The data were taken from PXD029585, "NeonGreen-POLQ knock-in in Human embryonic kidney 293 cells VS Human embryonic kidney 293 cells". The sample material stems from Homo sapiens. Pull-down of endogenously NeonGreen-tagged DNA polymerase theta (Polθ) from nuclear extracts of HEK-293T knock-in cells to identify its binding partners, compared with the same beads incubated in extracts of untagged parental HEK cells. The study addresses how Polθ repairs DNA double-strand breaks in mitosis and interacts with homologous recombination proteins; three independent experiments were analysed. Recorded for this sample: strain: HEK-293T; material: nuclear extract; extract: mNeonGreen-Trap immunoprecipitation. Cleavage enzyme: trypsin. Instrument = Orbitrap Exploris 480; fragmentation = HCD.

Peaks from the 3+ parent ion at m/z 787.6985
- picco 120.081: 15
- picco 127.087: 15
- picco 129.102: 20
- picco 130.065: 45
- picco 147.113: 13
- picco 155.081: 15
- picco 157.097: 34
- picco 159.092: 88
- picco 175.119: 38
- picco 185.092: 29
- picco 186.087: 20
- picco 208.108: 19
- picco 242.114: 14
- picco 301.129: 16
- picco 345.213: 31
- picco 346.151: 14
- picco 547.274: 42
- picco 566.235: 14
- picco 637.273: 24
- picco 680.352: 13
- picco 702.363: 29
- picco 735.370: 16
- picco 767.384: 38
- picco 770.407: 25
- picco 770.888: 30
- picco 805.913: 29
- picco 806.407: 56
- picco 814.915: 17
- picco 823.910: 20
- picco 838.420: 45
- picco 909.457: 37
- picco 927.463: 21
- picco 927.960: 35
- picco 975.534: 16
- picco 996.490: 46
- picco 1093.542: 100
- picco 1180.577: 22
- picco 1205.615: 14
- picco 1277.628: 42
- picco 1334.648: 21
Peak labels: 147.113 [y1]; 345.213 [y3]; 129.102 [y1-18]
Candidate: LESGLTNGDEPMDQDLSDVPTK (0.60)
Measured neutral mass: 2360.074 Da